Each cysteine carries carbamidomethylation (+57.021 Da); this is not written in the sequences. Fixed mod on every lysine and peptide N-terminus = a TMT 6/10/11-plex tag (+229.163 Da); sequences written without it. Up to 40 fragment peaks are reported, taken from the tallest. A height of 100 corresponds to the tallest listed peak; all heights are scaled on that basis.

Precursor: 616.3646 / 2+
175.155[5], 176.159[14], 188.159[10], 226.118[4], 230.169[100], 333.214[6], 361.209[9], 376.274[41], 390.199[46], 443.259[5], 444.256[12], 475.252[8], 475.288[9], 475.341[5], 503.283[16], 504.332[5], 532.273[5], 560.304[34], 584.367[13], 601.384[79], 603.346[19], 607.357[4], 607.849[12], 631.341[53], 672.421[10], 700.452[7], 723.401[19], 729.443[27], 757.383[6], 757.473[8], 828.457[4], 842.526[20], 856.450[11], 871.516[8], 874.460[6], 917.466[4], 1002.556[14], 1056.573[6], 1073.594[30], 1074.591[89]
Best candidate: CLGAPQK
Confidence: 99%
Modified residues: only the fixed ones; Chemical formula: C48[13C]8H96N12[15N]2O14S; Cleavages seen: 6 of 6; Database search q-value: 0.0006; Neutral mass: 1230.715 Da; Residues the ladder does not order: none
Explained peaks: whole tag (230.17), y3 (601.38), b4 (631.34), b1 (390.20), y1 (376.27), b3 (560.30), y5 (729.44), y6 (842.53), a4 (603.35), b2 (503.28), prec-17^2 (607.85), b6 (856.45), y4 (672.42), a2 (475.29), y2 (504.33), int. PQ (226.12), a6 (828.46), prec-18^2 (607.36)

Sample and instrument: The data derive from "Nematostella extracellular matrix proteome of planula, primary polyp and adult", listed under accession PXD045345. The origin of the sample is Nematostella vectensis. Experimental condition: material: decellularized mesoglea (extracellular matrix). Digested with trypsin. What were the spectra measured on? Q Exactive.